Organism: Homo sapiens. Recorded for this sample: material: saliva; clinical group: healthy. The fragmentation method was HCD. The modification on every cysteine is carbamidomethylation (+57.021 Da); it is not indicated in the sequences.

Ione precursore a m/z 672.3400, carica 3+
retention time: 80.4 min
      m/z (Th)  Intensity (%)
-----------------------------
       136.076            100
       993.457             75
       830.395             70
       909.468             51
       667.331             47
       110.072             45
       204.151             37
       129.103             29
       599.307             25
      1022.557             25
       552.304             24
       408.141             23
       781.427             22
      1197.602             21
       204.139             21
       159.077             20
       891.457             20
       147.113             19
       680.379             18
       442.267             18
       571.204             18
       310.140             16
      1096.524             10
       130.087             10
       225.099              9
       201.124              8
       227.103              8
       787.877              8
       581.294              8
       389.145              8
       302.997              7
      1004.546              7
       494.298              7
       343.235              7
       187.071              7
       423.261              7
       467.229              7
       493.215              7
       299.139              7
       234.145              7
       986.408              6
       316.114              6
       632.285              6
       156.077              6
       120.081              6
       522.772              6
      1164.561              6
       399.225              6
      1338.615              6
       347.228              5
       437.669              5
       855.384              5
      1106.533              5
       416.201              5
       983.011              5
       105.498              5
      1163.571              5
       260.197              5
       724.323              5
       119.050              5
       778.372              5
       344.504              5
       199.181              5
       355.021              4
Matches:
#1 AKIEPPDTGLYYDEYLK - 99%
PTMs: none | Elemental formula: C94H139N19O30 | Calculated mass: 2013.9935 Da | Mass error: +2.3 ppm | Intensity explained: 62% | Bond coverage: 10 of 16 | Protein match: Nucleobindin-2 (NUCB2, P80303) | Taxon: Homo sapiens
Matched peaks:
m/z 129.10: y1-H2O
m/z 130.09: y1-NH3
m/z 136.08: immonium Y
m/z 147.11: y1
m/z 159.08: internal TG
m/z 227.10: internal EP
m/z 260.20: y2
m/z 310.14: internal PPD
m/z 408.14: internal YDE
m/z 423.26: y3
m/z 442.27: b4
m/z 552.30: y4
m/z 571.20: internal YYDE
m/z 581.29: internal PPDTGL
m/z 667.33: y5
m/z 778.37: y13-H2O++
m/z 787.88: b14-H2O++
m/z 830.40: y6
m/z 891.46: b9-H2O
m/z 909.47: b9
m/z 993.46: y7
m/z 1004.55: b10-H2O
m/z 1022.56: b10
m/z 1106.53: y8
m/z 1163.57: y9